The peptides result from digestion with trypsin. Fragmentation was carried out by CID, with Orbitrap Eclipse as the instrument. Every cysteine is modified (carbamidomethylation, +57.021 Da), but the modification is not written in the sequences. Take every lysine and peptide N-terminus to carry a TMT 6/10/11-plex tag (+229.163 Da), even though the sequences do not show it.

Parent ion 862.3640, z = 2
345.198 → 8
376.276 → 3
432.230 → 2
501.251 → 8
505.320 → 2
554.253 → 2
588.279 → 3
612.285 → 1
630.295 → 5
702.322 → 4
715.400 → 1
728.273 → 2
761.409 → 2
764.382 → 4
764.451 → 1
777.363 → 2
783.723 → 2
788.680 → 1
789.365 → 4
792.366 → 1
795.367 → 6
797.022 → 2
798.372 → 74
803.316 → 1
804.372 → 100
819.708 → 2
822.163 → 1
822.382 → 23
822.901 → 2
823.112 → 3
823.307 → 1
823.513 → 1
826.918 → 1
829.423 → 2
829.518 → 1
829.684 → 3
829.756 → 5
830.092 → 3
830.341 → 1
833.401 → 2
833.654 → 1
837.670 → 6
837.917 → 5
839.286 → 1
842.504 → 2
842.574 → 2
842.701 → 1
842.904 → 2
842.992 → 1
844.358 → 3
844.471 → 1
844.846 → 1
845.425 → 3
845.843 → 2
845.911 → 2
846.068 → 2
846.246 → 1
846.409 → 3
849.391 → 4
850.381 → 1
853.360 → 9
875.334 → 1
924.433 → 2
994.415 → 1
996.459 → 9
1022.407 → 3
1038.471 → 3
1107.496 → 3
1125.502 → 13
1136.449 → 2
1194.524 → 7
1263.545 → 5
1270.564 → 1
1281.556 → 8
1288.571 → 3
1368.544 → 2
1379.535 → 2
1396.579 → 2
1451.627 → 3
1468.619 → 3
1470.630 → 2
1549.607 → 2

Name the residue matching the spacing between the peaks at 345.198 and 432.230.
With a residue mass of 87.032, serine (S) matches the gap of 87.032.

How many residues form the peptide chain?
11 residues long.

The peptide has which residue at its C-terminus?
The residue is arginine (R).

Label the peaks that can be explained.
501.25,y3
588.28,y4
702.32,y5
849.39,y6
996.46,y7
1125.50,y8
1379.54,y10
345.20,b1
432.23,b2
728.27,b4
875.33,b5
1022.41,b6
1136.45,b7
1549.61,b10
1107.50,y8-H2O
554.25,y8-H2O^2+
1194.52,y9-H3PO4
1281.56,y10-H3PO4
630.30,b4-H3PO4
777.36,b5-H3PO4
924.43,b6-H3PO4
1038.47,b7-H3PO4
1288.57,b9-H3PO4
1368.54,b9-H2O
1451.63,b10-H3PO4
994.42,a6
853.36,prec-H2O^2+

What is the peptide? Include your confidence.
1) DSS[Phospho]EFFNSYYR (0.99)

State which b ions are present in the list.
b1, b2, b4, b5, b6, b7 and b10.

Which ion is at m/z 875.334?
The peak at m/z 875.334 comes from b5, that is, the first 5 residues (DSSEF), charge 1+.

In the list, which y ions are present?
y3, y4, y5, y6, y7, y8 and y10.

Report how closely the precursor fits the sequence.
Theory gives m/z 862.3638; the error is then +0.3 ppm.